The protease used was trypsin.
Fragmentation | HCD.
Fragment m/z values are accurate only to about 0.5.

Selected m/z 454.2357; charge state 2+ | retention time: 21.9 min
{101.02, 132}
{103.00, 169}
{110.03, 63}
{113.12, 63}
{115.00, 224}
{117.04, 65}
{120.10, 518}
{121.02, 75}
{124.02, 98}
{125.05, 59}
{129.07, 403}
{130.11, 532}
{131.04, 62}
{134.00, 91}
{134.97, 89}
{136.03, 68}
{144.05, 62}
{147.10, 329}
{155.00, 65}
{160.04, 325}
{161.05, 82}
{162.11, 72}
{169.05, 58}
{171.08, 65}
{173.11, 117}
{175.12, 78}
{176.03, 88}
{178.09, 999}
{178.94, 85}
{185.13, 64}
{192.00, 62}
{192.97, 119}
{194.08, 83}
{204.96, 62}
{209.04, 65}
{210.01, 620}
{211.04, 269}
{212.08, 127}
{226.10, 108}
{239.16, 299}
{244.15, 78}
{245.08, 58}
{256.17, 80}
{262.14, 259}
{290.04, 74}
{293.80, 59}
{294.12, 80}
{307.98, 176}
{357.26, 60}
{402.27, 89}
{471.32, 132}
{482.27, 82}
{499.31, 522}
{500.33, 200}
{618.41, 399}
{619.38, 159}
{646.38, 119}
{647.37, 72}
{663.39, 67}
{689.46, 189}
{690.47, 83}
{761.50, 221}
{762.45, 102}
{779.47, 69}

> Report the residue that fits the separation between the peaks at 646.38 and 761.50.
The gap amounts to 115.12; the matching residue is aspartate (D) at residue mass 115.03.

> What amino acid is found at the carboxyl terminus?
K = lysine.

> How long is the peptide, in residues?
Peptide length = 7 residues.

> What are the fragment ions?
147.10 -> y(1), 262.14 -> y(2), 779.47 -> y(6), 499.31 -> b(4), 646.38 -> b(5), 761.50 -> b(6), 129.07 -> y(1)-H2O, 130.11 -> y(1)-NH3, 244.15 -> y(2)-H2O, 239.16 -> b(2)-H2O, 482.27 -> b(4)-NH3, 357.26 -> a(3), 471.32 -> a(4), 120.10 -> immonium F, 500.33 -> b(4) 13C, 762.45 -> b(6) 13C

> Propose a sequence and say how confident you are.
KQQNFDK, 0.95

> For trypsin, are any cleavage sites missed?
No cut occurred after K1, so the count is 1.